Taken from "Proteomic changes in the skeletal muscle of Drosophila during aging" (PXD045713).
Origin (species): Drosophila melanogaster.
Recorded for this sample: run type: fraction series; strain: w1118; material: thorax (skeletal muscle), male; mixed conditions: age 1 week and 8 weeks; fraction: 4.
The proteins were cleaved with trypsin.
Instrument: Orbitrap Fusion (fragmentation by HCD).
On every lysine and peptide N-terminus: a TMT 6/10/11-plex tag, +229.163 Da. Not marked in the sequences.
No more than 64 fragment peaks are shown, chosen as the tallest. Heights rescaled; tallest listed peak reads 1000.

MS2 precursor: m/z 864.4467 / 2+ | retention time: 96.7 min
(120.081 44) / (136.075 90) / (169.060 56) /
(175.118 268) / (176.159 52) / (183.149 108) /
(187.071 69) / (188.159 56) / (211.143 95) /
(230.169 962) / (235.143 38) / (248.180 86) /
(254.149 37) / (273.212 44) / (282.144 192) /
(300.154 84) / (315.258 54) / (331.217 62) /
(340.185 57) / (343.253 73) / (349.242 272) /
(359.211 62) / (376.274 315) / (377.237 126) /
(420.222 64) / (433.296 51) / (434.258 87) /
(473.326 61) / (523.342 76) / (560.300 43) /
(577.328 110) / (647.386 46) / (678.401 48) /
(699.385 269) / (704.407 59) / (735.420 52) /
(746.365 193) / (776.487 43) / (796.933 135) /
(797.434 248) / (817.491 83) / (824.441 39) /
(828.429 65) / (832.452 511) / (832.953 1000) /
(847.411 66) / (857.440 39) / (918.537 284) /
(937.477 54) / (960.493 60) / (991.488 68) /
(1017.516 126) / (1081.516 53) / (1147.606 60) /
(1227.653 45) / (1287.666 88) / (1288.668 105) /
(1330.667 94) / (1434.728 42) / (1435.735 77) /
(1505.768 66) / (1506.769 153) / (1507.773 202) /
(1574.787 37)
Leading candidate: FGM(ox)NDTLGPIYVR
Reliability: 90%
Chemical formula: C75[13C]4H123N18[15N]O22S
Calculated mass: 1726.8915 Da
Precursor mass error: -7.3 ppm
Taxon: Drosophila melanogaster
Measured neutral mass: 1726.879 Da
Residues whose order the peaks leave open: N4-D5, P9-V12
Peak identities: [(120.081, "Imm-F"), (136.075, "Imm-Y"), (175.118, "y1"), (230.169, "intact tag"), (349.242, "a1"), (377.237, "b1"), (420.222, "y3-NH3"), (434.258, "b2"), (647.386, "y5"), (704.407, "y6"), (746.365, "b5-CH4SO"), (817.491, "y7"), (832.452, "p-CH4SO 2+"), (832.953, "p-CH4SO 2+ isotope"), (847.411, "b6-CH4SO"), (918.537, "y8"), (960.493, "b7-CH4SO"), (1017.516, "b8-CH4SO"), (1081.516, "b8"), (1147.606, "y10"), (1227.653, "b10-CH4SO"), (1287.666, "y12-CH4SO"), (1288.668, "y12-CH4SO isotope")]